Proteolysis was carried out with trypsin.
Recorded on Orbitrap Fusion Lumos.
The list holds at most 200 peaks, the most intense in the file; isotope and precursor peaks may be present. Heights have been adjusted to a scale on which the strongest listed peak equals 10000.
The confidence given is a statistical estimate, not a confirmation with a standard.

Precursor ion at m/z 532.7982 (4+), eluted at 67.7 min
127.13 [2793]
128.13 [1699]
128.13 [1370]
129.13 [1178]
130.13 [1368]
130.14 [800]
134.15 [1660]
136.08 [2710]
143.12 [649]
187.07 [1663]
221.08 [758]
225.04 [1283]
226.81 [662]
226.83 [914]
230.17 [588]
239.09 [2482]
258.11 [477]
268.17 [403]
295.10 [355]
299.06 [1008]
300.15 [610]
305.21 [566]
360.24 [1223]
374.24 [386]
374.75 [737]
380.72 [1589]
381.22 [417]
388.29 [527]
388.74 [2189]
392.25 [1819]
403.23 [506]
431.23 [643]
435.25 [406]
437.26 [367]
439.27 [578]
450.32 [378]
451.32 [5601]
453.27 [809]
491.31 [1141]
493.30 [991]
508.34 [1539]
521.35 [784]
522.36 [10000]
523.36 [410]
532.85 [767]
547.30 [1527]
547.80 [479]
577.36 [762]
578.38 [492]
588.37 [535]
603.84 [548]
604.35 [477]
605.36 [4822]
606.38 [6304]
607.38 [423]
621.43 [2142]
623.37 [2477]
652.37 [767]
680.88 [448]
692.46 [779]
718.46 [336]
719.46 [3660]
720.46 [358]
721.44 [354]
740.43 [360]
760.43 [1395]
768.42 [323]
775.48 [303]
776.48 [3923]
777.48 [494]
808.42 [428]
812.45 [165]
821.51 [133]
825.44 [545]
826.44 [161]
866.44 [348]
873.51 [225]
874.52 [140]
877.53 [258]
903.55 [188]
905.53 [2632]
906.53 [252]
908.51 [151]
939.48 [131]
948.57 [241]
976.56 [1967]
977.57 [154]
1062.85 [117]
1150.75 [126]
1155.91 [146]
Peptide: [TMTpro]-SVNYGPLGYIHN[Deamidated]GK[TMTpro]
Estimated probability: 99%
Competing matches: none
Molecular formula: C85[13C]14H152N20[15N]4O27; Precursor error: +1.3 ppm; Explained intensity: 43%; Bond coverage: 12 of 13; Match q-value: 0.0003; Measured neutral mass: 2127.164 Da
Fragment annotation: 451.32 = y1 +K[TMTpro] | 508.34 = y2 +G | 623.37 = y3 +N[Deamidated] | 760.43 = y4 +H | 380.72 = y4^2 | 873.51 = y5 +I | 437.26 = y5^2 | 547.30 = y7^2 +GY | 603.84 = y8^2 +L | 652.37 = y9^2 +P | 435.25 = y9^3 | 680.88 = y10^2 +G | 392.25 = b1 +[TMTpro]-S | 491.31 = b2 +V | 605.36 = b3 +N | 768.42 = b4 +Y | 825.44 = b5 +G | 808.42 = b5-NH3 | 577.36 = a3 | 740.43 = a4 | 268.17 = internal GPL | 431.23 = internal YGPL | 136.08 = immonium Y | 305.21 = tag ion | 127.13 = tag reporter | 128.13 = tag reporter | 128.13 = tag reporter | 129.13 = tag reporter | 130.13 = tag reporter | 130.14 = tag reporter | 134.15 = tag reporter | 381.22 = y4^2 iso1 | 547.80 = y7^2 iso1 | 604.35 = y8^2 iso1 | 826.44 = b5 iso1 | 874.52 = y5 iso1